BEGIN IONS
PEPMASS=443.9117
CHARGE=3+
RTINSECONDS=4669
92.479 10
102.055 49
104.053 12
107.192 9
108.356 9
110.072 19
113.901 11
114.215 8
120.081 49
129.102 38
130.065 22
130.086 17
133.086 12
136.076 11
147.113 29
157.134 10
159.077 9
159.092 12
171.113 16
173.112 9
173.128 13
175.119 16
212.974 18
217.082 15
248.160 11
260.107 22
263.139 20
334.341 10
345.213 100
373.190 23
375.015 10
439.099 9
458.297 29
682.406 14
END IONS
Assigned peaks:
  147.113 y1 +K
  248.160 y2 +T
  345.213 y3 +P
  173.112 y3^2
  458.297 y4 +L
  260.107 b2 +MQ
  373.190 b3 +L
  129.102 y1-H2O
  130.086 y1-NH3
  682.406 y6-H2O
  102.055 imm(E)
  104.053 imm(M)
  159.092 imm(W)
Best hit: MQLWAEILPTK, confident
Molecular formula: C62H100N14O16S; Precursor error: -2.2 ppm; Intensity explained: 54%; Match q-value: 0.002; Organism: Bos taurus; Stretches of unproven order: M1-Q2, W4-I7

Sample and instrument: organism=Bos taurus. Experimental condition: strain: German Holstein; material: kidney cortex and medulla; medium: total mixed ration, 15% crude protein. Proteins were subjected to digestion with trypsin. Instrument used: Q Exactive HF.